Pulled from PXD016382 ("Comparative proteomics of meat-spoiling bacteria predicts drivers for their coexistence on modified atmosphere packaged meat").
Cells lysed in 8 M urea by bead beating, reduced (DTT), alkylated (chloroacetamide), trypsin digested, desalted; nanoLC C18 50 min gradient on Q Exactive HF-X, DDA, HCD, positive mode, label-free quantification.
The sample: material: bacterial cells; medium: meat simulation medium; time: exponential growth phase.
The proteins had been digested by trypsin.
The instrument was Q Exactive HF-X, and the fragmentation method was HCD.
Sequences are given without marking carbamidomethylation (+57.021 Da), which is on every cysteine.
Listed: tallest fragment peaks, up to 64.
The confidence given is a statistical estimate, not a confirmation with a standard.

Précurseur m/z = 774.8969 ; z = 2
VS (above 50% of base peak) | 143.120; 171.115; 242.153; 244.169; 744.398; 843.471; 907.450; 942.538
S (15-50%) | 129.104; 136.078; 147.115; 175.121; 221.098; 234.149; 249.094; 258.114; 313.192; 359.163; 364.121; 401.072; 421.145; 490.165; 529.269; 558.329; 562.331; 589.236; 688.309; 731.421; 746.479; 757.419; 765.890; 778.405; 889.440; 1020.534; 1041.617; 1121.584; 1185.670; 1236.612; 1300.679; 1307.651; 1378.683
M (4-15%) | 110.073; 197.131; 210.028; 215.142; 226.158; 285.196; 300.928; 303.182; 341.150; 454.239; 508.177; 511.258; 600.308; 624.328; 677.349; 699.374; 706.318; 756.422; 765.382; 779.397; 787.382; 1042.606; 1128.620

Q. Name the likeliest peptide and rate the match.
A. M(+15.99)TDGSVVVGESNIPK
How sure: near certain, 99%

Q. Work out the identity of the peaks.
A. y(2) = 244.169, y(7) = 744.398, y(9) = 942.538, y(8) = 843.471, b(2) = 249.094, y(1)-H2O = 129.104, y(10) = 1041.617, b(6)-H2O = 589.236, y(1) = 147.115, y(12) = 1185.670, b(5)-H2O = 490.165, y(13) = 1300.679, a(2) = 221.098, precursor-H2O++ = 765.890, b(4) = 421.145, y(5) = 558.329, b(3) = 364.121, b(7)-H2O = 688.309, int(DGSV) = 359.163, b(5) = 508.177, y(2)-H2O = 226.158, b(7) = 706.318, b(8)-H2O = 787.382

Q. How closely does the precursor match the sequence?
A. Using the theoretical m/z of 774.8823, one obtains an error of +18.8 ppm.